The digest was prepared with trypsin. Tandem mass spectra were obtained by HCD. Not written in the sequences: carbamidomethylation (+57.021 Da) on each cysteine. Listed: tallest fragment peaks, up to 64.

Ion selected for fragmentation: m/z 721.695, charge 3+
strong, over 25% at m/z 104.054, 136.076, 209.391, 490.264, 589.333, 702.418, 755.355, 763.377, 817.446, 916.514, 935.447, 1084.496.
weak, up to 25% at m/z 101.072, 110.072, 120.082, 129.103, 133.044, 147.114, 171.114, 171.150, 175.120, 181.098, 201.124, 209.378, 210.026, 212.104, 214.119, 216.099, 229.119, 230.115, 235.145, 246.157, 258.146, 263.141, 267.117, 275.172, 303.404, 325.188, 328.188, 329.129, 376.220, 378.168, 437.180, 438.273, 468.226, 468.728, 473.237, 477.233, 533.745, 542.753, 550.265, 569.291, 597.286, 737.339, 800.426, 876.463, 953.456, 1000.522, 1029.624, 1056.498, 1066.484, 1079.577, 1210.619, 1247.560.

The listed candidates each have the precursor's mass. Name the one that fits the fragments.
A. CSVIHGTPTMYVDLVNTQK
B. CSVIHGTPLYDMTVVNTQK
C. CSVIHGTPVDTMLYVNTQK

Result: A, CSVIHGTPTMYVDLVNTQK. For the b and y ions, the match counts are 17 for A, 7 for B and 9 for C.

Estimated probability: 99%
Ion assignments:
imm Y	136.076
y7+	817.446
b10+	1084.496
y8+	916.514
b9-H2O+	935.447
y5+	589.333
b7+	755.355
imm M	104.054
y4+	490.264
y6+	702.418
b11+	1247.560
y9+	1079.577
b9+	953.456
y1-H2O+	129.103
YV-CO internal	235.145
TQ-H2O internal	212.104
b10-H2O+	1066.484
y3+	376.220
y1+	147.114
imm H	110.072
NT internal	216.099
y7-NH3+	800.426
b5+	597.286
y2+	275.172
y4-NH3+	473.237
TQ internal	230.115
YVD internal	378.168
DL-CO internal	201.124
VDL internal	328.188
imm Q	101.072
a10+	1056.498
a5+	569.291
y10+	1210.619
b10++	542.753
a1+	133.044
YV internal	263.141
y2-NH3+	258.146
b9++	477.233
b7-H2O+	737.339
b9-H2O++ 13C	468.728
b10-H2O++	533.745
DL internal	229.119
b3-H2O+	329.129
b9-H2O++	468.226
VN internal	214.119